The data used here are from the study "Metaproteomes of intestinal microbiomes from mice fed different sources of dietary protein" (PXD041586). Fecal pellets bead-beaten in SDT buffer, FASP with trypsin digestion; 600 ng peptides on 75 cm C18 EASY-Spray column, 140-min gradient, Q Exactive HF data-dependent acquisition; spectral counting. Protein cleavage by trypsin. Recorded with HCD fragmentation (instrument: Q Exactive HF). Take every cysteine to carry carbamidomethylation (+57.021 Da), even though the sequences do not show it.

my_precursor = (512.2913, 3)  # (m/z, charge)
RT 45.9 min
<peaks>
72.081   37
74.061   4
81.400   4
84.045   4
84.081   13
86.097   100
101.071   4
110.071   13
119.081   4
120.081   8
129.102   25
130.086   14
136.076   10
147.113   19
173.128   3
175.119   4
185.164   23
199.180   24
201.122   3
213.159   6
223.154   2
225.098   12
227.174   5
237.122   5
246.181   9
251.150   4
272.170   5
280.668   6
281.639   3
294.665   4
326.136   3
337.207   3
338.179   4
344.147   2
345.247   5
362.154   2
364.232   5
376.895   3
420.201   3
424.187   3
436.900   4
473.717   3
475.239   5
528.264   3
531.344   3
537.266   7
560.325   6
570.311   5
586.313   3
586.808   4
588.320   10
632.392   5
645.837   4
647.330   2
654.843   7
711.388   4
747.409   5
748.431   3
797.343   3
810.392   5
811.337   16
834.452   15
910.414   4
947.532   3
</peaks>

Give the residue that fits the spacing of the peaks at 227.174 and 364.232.
Subtraction gives 137.058, which matches the residue mass of histidine (H) (137.059).

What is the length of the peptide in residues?
14 amino acid residues.

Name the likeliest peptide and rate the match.
LLHSHISDTSVVVK (secure)

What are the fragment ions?
72.08 imm V, 74.06 y(1)^2, 84.08 imm K-17, 86.10 imm L/I, 110.07 imm H, 129.10 y(1)-18, 130.09 y(1)-17, 147.11 y(1), 173.13 y(3)^2, 199.18 a(2), 201.12 internal-IS, 223.15 internal-LH-28, 225.10 internal-HS, 227.17 b(2), 246.18 y(2), 251.15 internal-LH, 294.67 b(5)^2, 338.18 internal-LHS, 344.15 internal-HSH-18, 345.25 y(3), 362.15 internal-HSH, 364.23 b(3), 436.90 y(12)^3, 475.24 internal-LHSH, 531.34 y(5), 537.27 b(10)-18^2, 560.33 a(5), 570.31 b(5)-18, 586.31 y(11)^2, 586.81 b(11)-18^2, 588.32 b(5), 632.39 y(6), 645.84 y(12)-18^2, 654.84 y(12)^2, 711.39 y(13)^2, 747.41 y(7), 834.45 y(8), 947.53 y(9)